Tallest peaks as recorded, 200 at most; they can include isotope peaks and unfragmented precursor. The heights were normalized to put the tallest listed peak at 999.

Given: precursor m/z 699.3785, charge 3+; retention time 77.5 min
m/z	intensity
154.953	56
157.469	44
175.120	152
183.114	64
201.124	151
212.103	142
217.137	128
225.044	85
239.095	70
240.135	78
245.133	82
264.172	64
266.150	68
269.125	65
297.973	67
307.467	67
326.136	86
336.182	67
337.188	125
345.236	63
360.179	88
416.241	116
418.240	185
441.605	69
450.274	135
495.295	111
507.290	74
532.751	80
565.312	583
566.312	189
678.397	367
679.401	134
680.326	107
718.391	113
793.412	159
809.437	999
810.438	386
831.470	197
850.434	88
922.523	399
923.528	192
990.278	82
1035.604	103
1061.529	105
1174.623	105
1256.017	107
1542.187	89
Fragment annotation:
y1 175.120
a2 201.124
PN internal 212.103
IM-CO internal 217.137
PAA internal 240.135
IM internal 245.133
PPA internal 266.150
GPN internal 269.125
b3-H2O 326.136
PPAA internal 337.188
y4 418.240
PPAAL internal 450.274
y5 565.312
y5 M+1 566.312
y6 678.397
y6 M+1 679.401
b7 680.326
b8 793.412
y7 809.437
y7 M+1 810.438
b9 850.434
y8 922.523
y8 M+1 923.528
y9 1035.604
b11 1061.529
b12 1174.623
Peptide call: EVDPPAALGPNLIMLFATAR
Conf.: confident, 99%
Modified residues: none | Chemical formula: C95H154N24O27S | Precursor mass error: +0.0 ppm | Backbone bonds with an ion: 10 of 19 | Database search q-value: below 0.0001 | Protein: ATPase synthesis protein 25 (FUG_LOCUS89273, A0A2H3HAE3) | Protein positions: 141-160 | Protein's organism: Gibberella zeae | Precursor neutral mass: 2095.114 Da | Order taken from the database: E1-A7, P10-N11, A17-A19

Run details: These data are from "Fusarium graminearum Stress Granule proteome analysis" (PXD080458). This one is from Fusarium graminearum. Sample details: extract: stress granule-enriched fraction. Protease for the digest: trypsin. The mass spectrometer was Q Exactive.